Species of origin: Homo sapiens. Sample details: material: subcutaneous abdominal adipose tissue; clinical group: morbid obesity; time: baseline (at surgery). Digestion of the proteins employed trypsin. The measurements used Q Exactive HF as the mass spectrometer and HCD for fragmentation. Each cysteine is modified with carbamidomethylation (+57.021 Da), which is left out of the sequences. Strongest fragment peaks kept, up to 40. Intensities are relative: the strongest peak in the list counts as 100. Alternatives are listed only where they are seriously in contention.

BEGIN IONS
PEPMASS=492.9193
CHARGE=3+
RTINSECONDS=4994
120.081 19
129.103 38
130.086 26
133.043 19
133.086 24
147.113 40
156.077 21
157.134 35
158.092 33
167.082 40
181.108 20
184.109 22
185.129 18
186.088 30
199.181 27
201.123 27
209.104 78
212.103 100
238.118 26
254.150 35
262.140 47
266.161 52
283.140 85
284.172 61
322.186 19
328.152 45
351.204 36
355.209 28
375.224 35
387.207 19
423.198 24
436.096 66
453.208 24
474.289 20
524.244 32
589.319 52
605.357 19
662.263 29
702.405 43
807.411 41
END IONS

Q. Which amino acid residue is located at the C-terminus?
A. It is lysine (K).

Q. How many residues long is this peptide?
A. It contains 12 residues.

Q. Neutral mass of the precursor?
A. 1475.736 Da; that is (m/z − 1.00728) times 3.

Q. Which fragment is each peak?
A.
y(1): 147.113
y(2): 262.140
y(3): 375.224
y(4): 474.289
y(5): 589.319
y(6): 702.405
b(3): 387.207
b(5): 662.263
y(1)-H2O: 129.103
y(1)-NH3: 130.086
a(2): 199.181
internal-CCD: 436.096
imm(C(cam)): 133.043

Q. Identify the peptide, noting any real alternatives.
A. LICCDILDVLDK
Confidence: 0.99

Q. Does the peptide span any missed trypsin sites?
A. It has none.

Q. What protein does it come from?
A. 14-3-3 protein epsilon (YWHAE, P62258), residues 95 to 106.